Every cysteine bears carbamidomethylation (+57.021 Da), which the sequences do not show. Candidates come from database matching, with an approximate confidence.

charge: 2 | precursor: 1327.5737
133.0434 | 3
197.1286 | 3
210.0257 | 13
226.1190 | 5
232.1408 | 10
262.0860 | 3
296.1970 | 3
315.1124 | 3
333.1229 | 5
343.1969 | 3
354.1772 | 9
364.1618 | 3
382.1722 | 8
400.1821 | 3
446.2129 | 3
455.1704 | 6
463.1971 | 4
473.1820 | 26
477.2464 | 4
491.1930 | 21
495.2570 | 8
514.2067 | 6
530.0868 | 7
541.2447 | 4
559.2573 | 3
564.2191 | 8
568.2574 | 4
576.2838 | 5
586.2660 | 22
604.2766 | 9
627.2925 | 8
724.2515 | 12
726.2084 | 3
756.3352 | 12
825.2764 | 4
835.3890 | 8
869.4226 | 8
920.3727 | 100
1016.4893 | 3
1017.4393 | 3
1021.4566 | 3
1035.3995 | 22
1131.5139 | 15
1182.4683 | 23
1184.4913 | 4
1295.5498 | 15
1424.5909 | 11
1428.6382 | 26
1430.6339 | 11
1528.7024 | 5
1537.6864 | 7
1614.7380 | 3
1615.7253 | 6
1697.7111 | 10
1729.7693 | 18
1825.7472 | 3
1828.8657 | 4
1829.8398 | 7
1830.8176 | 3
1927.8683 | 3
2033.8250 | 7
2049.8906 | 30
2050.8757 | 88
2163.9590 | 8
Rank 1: GTCTAIPQQCIEIFDPVCGCDGR
Confidence: high
Modifications: only the fixed ones
Formula: C108H172N32O38S4
Calculated monoisotopic mass: 2653.1393 Da
Precursor error: -2.4 ppm
Explained intensity: 65%
Protein's organism: Acanthamoeba castellanii
Measured neutral mass: 2653.133 Da
Stretches of unproven order: G1-A5, P7-Q9, P16-V17, G19-D21, G22-R23
Assignments: 133.0434 imm(C(cam)); 197.1286 int. PV; 226.1190 int. PQ; 232.1408 y2; 262.0860 int. TC; 315.1124 int. CTA-H2O; 333.1229 int. CTA; 354.1772 int. PQQ; 463.1971 a5; 473.1820 b5-H2O; 491.1930 b5; 514.2067 int. PQQC; 564.2191 y5; 576.2838 a6; 586.2660 b6-H2O; 604.2766 b6; 627.2925 int. PQQCI; 724.2515 y6; 756.3352 int. PQQCIE; 920.3727 y8; 1017.4393 y17-NH3++; 1035.3995 y9; 1182.4683 y10; 1295.5498 y11; 1424.5909 y12; 1537.6864 y13; 1697.7111 y14; 2050.8757 y17; 2163.9590 y18

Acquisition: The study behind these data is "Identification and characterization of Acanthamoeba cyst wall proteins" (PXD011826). The sample was prepared from Acanthamoeba castellanii str. Neff. Proteomic identification of cyst wall proteins of Acanthamoeba castellanii from purified mature cyst walls. Biological replicates were digested in solution or in gel with trypsin or chymotrypsin and analysed by LC-MS/MS to identify lectin families. Sample details: strain: Neff; material: purified mature cyst walls. Protein digestion was performed with trypsin.